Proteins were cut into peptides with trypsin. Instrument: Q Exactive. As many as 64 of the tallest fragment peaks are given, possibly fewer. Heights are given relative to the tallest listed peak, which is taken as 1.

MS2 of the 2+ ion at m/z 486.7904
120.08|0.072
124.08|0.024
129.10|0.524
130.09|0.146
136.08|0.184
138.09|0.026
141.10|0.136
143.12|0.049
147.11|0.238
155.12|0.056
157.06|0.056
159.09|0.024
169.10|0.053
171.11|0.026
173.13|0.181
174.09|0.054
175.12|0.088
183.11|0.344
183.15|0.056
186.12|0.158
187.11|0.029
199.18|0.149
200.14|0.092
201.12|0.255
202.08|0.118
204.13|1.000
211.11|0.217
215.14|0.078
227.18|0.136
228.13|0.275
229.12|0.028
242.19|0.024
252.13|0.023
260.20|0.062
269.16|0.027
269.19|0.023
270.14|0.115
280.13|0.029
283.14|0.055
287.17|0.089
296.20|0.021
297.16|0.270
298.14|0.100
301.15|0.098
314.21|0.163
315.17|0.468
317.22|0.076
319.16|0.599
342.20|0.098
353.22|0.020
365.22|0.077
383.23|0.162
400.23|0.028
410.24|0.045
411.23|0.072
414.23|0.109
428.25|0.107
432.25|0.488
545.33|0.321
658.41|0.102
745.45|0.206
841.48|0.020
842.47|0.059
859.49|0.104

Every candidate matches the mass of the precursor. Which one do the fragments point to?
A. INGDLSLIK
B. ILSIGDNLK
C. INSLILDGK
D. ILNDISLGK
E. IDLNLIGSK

Best fit: C
How many b and y ions does each candidate match? 5 for A, 5 for B, 11 for C, 5 for D and 4 for E.

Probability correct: 0.99
Annotated peaks: 204.13 is y2 | 319.16 is y3 | 129.10 is y1-H2O | 432.25 is y4 | 315.17 is b3 | 183.11 is internal-SL-H2O | 545.33 is y5 | 228.13 is b2 | 297.16 is b3-H2O | 201.12 is internal-SL | 147.11 is y1 | 211.11 is b2-NH3 | 745.45 is y7 | 173.13 is internal-SL-CO | 314.21 is internal-SLI | 186.12 is y2-H2O | 199.18 is internal-LI-CO | 130.09 is y1-NH3 | 227.18 is internal-LI | 202.08 is internal-NS | 414.23 is y4-H2O | 428.25 is b4 | 859.49 is y8 | 658.41 is y6 | 298.14 is b3-NH3 | 301.15 is y3-H2O | 342.20 is internal-ILD | 200.14 is a2 | 287.17 is a3 | 411.23 is b4-NH3 | 842.47 is y8-NH3 | 174.09 is internal-NS-CO | 410.24 is b4-H2O | 187.11 is y2-NH3 | 229.12 is internal-LD | 296.20 is internal-SLI-H2O | 841.48 is y8-H2O